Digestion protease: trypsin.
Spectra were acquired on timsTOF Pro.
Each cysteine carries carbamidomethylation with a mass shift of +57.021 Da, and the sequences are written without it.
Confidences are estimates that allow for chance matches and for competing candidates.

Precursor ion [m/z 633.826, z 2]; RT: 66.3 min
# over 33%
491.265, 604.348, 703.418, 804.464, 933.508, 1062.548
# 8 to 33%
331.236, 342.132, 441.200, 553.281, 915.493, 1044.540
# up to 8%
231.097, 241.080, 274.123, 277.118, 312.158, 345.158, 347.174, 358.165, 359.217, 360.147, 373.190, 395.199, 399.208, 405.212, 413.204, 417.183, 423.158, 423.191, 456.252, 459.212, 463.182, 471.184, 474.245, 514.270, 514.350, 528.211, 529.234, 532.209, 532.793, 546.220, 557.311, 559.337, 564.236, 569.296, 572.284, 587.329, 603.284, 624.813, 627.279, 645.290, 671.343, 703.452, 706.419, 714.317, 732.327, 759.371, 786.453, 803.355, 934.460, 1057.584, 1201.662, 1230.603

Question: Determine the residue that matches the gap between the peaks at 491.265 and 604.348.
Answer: They sit 113.083 apart, and that matches leucine or isoleucine (L/I) (residue mass 113.084).

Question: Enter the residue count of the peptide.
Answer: Number of residues: 11.

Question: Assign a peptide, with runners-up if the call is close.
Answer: GFEETVLCLAK (very high, 99%)

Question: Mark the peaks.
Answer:
- 231.097: int ET
- 274.123: int LC
- 277.118: int FE
- 331.236: y3
- 345.158: int CLA
- 373.190: int VLC
- 459.212: int EETV
- 463.182: b4
- 474.245: y4-NH3
- 491.265: y4
- 546.220: b5-H2O
- 564.236: b5
- 587.329: y5-NH3
- 604.348: y5
- 624.813: precursor-H2O^2+
- 645.290: b6-H2O
- 703.418: y6
- 786.453: y7-H2O
- 804.464: y7
- 915.493: y8-H2O
- 933.508: y8
- 1044.540: y9-H2O
- 1062.548: y9

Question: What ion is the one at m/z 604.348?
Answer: It is y5 at m/z 604.348: the last 5 residues (LCLAK), charge 1+.

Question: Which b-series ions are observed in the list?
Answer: b4 and b5.

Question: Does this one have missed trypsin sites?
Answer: Zero missed sites.